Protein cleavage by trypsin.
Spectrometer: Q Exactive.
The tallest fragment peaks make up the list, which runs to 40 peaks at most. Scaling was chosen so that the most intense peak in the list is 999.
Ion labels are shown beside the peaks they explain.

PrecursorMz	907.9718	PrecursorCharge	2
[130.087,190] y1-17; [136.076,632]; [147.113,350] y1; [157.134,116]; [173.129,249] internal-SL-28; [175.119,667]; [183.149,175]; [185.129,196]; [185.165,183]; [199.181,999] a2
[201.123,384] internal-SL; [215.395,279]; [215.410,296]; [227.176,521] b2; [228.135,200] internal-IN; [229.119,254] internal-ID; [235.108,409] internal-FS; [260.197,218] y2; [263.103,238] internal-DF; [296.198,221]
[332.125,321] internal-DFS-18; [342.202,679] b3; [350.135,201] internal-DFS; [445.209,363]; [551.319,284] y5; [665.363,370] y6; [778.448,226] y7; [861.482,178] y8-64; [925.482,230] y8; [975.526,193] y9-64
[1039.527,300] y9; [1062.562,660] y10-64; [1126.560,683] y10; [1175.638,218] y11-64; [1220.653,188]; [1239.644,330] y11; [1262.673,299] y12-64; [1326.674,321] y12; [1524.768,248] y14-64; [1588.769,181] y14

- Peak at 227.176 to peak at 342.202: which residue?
  gap=115.026; residue=aspartate (D); residue mass=115.027

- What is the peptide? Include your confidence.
  1. LIDFSLSNM[Oxidation]INSGFLK (prob. 99%)

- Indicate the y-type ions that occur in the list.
  y1, y2, y5, y6, y7, y8, y9, y10, y11, y12 and y14.

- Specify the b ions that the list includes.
  b2 and b3.